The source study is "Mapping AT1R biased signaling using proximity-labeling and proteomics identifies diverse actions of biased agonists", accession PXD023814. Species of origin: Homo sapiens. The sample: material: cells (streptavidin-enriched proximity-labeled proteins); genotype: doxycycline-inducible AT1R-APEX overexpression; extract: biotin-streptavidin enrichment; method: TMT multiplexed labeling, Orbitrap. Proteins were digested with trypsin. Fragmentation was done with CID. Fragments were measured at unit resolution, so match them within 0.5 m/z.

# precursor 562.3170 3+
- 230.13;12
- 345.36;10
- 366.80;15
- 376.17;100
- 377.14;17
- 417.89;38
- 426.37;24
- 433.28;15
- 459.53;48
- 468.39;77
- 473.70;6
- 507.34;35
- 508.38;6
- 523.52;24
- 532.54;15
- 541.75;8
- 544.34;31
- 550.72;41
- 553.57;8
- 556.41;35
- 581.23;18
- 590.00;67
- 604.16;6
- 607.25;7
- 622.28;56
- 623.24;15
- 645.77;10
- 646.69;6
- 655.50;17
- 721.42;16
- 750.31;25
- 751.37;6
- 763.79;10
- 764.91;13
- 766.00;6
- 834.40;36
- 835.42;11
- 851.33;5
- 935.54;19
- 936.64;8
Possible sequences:
1) (+229.16)-TLYNLTQDMK(+229.16), probability 99%
Mods: a TMT 6/10/11-plex tag on the N-terminus and a TMT 6/10/11-plex tag on K10 | Theoretical neutral mass: 1683.9271 Da | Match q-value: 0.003 | Protein: Glutathione S-transferase LANCL1 (LANCL1, O43813) | Position in protein: 334-343 | Specificity: one end was not made by the enzyme
Peaks accounted for: y1 376.17; y1 M+1 377.14; b5^2 417.89; y5^2 426.37; b6-H2O^2 459.53; b6^2 468.39; y6-H2O^2 473.70; y2 507.34; y2 M+1 508.38; b7-H2O^2 523.52; b7^2 532.54; prec-H2O^3 556.41; b8^2 590.00; y3-H2O 604.16; b3 607.25; y3 622.28; y3 M+1 623.24; b9^2 655.50; b4 721.42; y4 750.31; y4 M+1 751.37; b5 834.40; b5 M+1 835.42; y5 851.33; b6 935.54; b6 M+1 936.64